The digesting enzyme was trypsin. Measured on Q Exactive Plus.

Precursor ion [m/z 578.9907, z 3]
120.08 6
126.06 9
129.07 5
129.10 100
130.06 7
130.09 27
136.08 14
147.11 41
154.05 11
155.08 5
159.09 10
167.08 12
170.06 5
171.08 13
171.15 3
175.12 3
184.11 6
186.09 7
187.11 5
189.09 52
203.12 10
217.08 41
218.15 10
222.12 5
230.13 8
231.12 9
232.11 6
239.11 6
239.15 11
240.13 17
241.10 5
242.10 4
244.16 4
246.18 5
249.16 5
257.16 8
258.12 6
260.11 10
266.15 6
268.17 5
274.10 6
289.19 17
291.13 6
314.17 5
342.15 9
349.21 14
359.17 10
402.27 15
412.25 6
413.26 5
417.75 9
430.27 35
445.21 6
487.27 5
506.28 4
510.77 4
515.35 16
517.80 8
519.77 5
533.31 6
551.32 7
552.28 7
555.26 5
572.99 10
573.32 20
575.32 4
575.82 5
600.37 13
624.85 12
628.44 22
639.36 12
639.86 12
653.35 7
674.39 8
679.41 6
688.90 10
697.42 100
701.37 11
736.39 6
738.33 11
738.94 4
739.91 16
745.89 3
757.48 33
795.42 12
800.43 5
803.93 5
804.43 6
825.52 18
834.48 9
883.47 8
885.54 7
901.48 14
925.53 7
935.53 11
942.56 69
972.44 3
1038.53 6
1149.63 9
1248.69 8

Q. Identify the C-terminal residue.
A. K, lysine.

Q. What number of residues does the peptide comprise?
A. The peptide has 16 residues.

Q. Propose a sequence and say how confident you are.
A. KQMVVDVTHPGLPSVK (prob. 99%)

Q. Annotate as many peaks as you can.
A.
b2-H2O 2+	120.08
y1-H2O	129.10
y1-NH3	130.09
y1	147.11
int. PG	155.08
int. SV	187.11
int. MV-CO	203.12
int. MV	231.12
int. QM-CO	232.11
int. TH	239.11
b2-H2O	239.15
b2-NH3	240.13
y2	246.18
b2	257.16
int. QM	260.11
int. PGL	268.17
int. VVD	314.17
y7 2+	349.21
int. QMV	359.17
y4-H2O	412.25
y8 2+	417.75
y4	430.27
int. MVVD	445.21
b4	487.27
b9-H2O 2+	510.77
y10 2+	517.80
b9 2+	519.77
int. PGLPSV	551.32
prec-H2O 3+	572.99
prec-H2O 3+ iso1	573.32
y11 2+	575.32
y11 2+ iso1	575.82
y6	600.37
y12 2+	624.85
b12 2+	653.35
y13 2+	674.39
y7-H2O	679.41
y7	697.42
b6	701.37
b14-H2O 2+	736.39
y14 2+	739.91
y15-NH3 2+	795.42
b7	800.43
y15 2+	803.93
y15 2+ iso1	804.43
y8	834.48
b8-H2O	883.47
b8	901.48
y9	935.53
b9	1038.53
y11	1149.63
y12	1248.69

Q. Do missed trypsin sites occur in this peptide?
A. 1 missed, following K1.

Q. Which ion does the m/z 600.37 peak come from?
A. m/z 600.37 = y6; the last 6 residues (GLPSVK), charge 1+.

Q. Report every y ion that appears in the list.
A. y1, y2, y4, y6, y7, y8, y9, y10, y11, y12, y13, y14 and y15.

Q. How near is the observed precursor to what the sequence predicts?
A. The mass error is +0.3 ppm, as the calculated m/z is 578.9906.